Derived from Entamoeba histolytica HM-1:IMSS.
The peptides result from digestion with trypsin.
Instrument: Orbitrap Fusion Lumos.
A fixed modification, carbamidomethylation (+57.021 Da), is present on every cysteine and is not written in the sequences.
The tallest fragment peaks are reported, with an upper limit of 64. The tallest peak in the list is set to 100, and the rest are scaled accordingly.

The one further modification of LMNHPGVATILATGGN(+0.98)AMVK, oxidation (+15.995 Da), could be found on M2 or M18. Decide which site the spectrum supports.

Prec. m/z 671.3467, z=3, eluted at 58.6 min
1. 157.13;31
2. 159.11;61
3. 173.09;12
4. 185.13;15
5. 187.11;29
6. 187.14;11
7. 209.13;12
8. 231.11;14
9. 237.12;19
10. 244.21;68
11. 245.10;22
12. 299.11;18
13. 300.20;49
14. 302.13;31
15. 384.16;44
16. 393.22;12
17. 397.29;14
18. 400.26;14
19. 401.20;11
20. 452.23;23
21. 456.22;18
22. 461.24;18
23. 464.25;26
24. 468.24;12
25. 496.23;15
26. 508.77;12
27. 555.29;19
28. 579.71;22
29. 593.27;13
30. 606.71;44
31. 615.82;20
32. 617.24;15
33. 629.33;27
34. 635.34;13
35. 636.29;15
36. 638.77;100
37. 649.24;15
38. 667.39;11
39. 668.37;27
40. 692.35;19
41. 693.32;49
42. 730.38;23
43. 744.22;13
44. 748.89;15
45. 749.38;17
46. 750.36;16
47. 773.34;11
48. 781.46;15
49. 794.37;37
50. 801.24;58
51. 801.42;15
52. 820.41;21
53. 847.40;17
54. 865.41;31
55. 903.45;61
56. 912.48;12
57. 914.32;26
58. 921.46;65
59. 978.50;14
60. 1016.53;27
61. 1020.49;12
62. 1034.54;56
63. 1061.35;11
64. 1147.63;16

The observation of y7 at 693.32, b9 at 921.46 and b10 at 1034.54 is consistent with M18 and inconsistent with M2. LMNHPGVATILATGGN(+0.98)AM(+15.99)VK, with M18 as the site.

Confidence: 0.95
Peaks accounted for:
  921.46 b9
  903.45 b9-H2O
  1034.54 b10
  693.32 y7
  794.37 y8
  865.41 y9
  629.33 y7-CH4SO
  1016.53 b10-H2O
  464.25 y4
  730.38 y8-CH4SO
  452.23 b9-H2O++
  820.41 b8
  461.24 b9++
  847.40 y9-H2O
  749.38 b7
  1147.63 b11
  801.42 b17-H2O++
  496.23 b4
  400.26 y4-CH4SO
  978.50 y10
  393.22 y3
  468.24 a4
  508.77 b10-H2O++